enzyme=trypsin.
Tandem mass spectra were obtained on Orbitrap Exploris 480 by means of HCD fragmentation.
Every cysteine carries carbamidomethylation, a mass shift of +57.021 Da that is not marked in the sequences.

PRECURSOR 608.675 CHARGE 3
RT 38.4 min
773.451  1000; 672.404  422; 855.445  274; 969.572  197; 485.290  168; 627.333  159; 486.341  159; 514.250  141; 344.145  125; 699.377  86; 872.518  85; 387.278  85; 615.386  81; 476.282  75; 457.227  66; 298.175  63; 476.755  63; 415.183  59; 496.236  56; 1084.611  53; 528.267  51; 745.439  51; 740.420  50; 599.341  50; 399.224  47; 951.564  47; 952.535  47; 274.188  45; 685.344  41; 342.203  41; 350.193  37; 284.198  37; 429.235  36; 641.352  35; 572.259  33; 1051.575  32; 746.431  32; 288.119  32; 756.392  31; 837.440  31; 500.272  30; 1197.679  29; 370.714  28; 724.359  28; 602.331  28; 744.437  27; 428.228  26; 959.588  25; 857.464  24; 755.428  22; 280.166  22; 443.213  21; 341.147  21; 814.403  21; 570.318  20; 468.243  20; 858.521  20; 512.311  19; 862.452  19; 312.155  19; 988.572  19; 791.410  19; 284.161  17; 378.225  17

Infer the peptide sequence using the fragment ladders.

Since the precursor at m/z 608.675 has charge 3+, its neutral mass is 1823.003 Da.

y ions read from the C-terminal end; the starting point is water plus a proton (19.018):
y2 274.188: +255.170 = a gap (could be R + V, in either order)
y3 387.278: +113.090 = L/I
y4 486.341: +99.063 = V
y5 615.386: +129.045 = E
y6 672.404: +57.018 = G
y7 773.451: +101.047 = T
y8 872.518: +99.067 = V
y9 969.572: +97.054 = P
y10 1084.611: +115.039 = D
y11 1197.679: +113.068 = L/I
Last y ion to MH+: 626.33 = a gap, not read here

b series (read from the N-terminus; start 1.007, a proton):
b? 284.198: +283.191 = a gap, not read here
b? 399.224: +115.026 = D
b? 514.250: +115.026 = D
b? 627.333: +113.083 = L/I
b? 740.420: +113.087 = L/I
b? 855.445: +115.025 = D
b? 1051.575: +196.130 = a gap (could be P + V, in either order)

Reading, N- to C-terminus: <gap 283.191>DDLLDPVTGEVL<gap 255.170> (unresolved stretches are given as masses). Read L as L or I.

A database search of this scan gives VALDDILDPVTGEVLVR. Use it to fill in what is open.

- VAL: calculated 283.190, observed 283.191
- VR: calculated 255.170, observed 255.170
Its calculated mass is 1823.004 Da, and the precursor gives 1823.003.

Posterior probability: 0.99
Peak identities: 274.19 y2; 280.17 int PVT-H2O; 284.20 b3; 288.12 int TGE; 298.18 int PVT; 312.16 int DPV; 342.20 int DIL; 344.15 int LDD; 378.23 y7-H2O^2; 387.28 y3; 399.22 b4; 415.18 int ALDD; 457.23 int LDDI; 476.28 y9-H2O^2; 485.29 y9^2; 486.34 y4; 496.24 b5-H2O; 514.25 b5; 599.34 y11^2; 615.39 y5; 627.33 b6; 672.40 y6; 740.42 b7; 773.45 y7; 837.44 b8-H2O; 855.45 b8; 872.52 y8; 951.56 y9-H2O; 952.54 y9-NH3; 969.57 y9; 1051.58 b10; 1084.61 y10; 1197.68 y11